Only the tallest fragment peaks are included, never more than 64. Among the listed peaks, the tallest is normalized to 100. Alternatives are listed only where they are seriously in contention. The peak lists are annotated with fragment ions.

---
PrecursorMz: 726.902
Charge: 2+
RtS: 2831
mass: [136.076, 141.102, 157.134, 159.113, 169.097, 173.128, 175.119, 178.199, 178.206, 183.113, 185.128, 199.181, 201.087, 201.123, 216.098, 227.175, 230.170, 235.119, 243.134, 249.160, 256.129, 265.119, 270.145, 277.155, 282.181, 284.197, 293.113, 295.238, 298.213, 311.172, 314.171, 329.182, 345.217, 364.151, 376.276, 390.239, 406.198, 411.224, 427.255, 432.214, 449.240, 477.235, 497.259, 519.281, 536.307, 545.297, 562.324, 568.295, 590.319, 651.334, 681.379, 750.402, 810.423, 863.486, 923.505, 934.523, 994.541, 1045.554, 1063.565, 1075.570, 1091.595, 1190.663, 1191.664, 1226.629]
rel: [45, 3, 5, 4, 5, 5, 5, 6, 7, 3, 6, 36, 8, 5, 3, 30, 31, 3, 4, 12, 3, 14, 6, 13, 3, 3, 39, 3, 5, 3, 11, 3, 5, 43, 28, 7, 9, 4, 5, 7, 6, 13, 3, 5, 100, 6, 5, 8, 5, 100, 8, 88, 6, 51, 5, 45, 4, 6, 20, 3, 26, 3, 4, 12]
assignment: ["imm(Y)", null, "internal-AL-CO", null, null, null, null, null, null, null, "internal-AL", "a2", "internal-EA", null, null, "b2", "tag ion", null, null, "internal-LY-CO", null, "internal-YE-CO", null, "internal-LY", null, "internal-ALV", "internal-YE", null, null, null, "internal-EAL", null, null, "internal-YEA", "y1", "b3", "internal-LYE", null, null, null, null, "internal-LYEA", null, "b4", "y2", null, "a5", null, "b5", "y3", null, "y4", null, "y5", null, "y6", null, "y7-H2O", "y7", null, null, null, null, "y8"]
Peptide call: LLYEALVDC(cam)K(tmt) (near certain, 99%)
Matched intensity: 81%
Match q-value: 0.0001
Protein: Eukaryotic translation initiation factor 3 subunit M (Eif3m, Q99JX4)
Species: Mus musculus
Stretches of unproven order: none

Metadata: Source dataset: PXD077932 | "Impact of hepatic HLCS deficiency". This one is from Mus musculus. Conditions of this sample: run type: fraction series; material: liver; genotype: Hlcs floxed; time: 24 h fasted; tmt mix: eGFP-injected control and iCre-injected Hlcs liver knockout; fraction: 1. Proteolytic enzyme: trypsin. The spectra come from Orbitrap Fusion Lumos, and fragmentation was by HCD.